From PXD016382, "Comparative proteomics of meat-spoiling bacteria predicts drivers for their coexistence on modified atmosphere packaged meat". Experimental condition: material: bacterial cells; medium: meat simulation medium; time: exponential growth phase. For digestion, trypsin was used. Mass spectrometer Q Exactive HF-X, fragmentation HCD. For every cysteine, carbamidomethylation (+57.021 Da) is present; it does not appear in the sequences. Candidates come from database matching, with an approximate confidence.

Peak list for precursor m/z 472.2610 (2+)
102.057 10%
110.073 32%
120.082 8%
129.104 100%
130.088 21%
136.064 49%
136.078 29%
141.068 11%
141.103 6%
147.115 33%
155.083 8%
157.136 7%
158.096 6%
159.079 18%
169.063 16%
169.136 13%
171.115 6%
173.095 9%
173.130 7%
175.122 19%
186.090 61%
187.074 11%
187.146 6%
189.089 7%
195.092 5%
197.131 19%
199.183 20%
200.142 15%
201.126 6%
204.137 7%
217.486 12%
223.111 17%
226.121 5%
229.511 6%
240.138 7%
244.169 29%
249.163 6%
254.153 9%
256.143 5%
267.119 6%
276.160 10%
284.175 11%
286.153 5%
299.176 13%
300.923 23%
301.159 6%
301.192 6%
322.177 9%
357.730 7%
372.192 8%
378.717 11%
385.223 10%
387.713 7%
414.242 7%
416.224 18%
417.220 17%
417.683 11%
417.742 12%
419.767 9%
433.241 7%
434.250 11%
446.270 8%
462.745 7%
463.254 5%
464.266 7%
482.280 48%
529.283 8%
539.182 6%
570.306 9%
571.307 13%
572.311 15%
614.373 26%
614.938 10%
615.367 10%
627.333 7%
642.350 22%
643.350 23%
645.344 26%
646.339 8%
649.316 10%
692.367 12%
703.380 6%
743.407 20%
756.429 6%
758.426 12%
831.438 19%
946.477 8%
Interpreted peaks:
* 147.115 = y1 +K
* 284.175 = y2 +H
* 385.223 = y3 +T
* 482.280 = y4 +P
* 645.344 = y5 +Y
* 758.426 = y6 +L
* 186.090 = b2 +AN
* 299.176 = b3 +L
* 129.104 = y1-H2O
* 130.088 = y1-NH3
* 464.266 = y4-H2O
* 627.333 = y5-H2O
* 169.063 = b2-NH3
* 158.096 = a2
* 463.254 = precursor-H2O²⁺
* 110.073 = imm H
* 136.078 = imm Y
Putative peptide: ANLYPTHK
Estimated probability: 99%
Runners-up: n/a
Modifications: none
Theoretical neutral mass: 942.4923 Da
Precursor mass error: +16.0 ppm
Matched intensity: 35%
Cleavages seen: 6 of 7
From protein: M24 family metallopeptidase (RAK27_07150, A0AAW9JS46)
Taxon: Carnobacterium maltaromaticum
Measured neutral mass: 942.507 Da
Stretches of unproven order: A1-N2